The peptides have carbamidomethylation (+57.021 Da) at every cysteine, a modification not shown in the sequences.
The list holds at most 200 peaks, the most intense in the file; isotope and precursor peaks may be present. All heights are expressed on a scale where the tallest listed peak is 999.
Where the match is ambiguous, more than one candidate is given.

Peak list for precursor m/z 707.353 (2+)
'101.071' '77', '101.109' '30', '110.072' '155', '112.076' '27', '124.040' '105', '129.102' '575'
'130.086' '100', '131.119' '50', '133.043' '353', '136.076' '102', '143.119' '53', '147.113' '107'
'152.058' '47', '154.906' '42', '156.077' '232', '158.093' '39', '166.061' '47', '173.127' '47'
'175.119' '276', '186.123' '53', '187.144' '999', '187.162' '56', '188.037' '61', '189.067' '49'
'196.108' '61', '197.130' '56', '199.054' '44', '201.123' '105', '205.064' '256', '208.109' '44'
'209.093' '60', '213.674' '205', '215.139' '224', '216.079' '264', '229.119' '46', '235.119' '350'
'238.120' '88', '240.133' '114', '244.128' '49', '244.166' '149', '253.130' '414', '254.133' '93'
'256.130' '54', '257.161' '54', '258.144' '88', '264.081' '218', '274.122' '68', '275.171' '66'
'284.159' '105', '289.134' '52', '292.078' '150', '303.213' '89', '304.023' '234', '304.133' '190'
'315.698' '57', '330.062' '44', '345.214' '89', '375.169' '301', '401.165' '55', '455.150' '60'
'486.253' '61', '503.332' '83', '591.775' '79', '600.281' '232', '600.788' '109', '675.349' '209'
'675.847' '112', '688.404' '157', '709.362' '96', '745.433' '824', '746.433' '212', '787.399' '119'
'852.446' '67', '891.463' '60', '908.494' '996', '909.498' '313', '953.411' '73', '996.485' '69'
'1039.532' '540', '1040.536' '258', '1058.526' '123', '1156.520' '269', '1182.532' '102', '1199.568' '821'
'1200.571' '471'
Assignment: TICMYGGQSIKR - 99%
Monoisotopic mass: 1412.6904 Da
Matched intensity: 57%
Organism: Helicobacter cinaedi
Measured neutral mass: 1412.691 Da
Residues whose order the peaks leave open: T1-I2, G7-Q8, S9-I10
Ion assignments: 187.144 (a(2)), 908.494 (y(8)), 745.433 (y(7)), 1199.568 (y(10)), 1039.532 (y(9)), 1200.571 (y(10)+i), 133.043 (immonium C(cam)), 909.498 (y(8)+i), 375.169 (b(3)), 175.119 (y(1)), 1040.536 (y(9)+i), 600.281 (y(10)²⁺), 215.139 (b(2)), 264.081 (int(CM-CO)), 746.433 (y(7)+i), 688.404 (y(6)), 292.078 (int(CM)), 600.788 (y(10)²⁺+i), 201.123 (int(SI)), 1182.532 (y(10)-NH3), 136.076 (immonium Y), 303.213 (y(2)), 503.332 (y(4)), 591.775 (y(10)-NH3²⁺), 101.071 (immonium Q), 274.122 (int(IC)), 891.463 (y(8)-NH3), 197.130 (b(2)-H2O), 173.127 (int(SI-CO)), 158.093 (y(1)-NH3), 101.109 (immonium K)

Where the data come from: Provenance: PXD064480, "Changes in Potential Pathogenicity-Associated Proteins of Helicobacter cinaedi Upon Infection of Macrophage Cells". Material from Helicobacter cinaedi CCUG 18818 = ATCC BAA-847 was analysed. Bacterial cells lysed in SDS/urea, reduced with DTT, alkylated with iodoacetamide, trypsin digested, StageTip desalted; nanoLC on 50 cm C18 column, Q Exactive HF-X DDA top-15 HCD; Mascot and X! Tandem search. Sample details: strain: ATCC BAA-847. Protein cleavage by trypsin.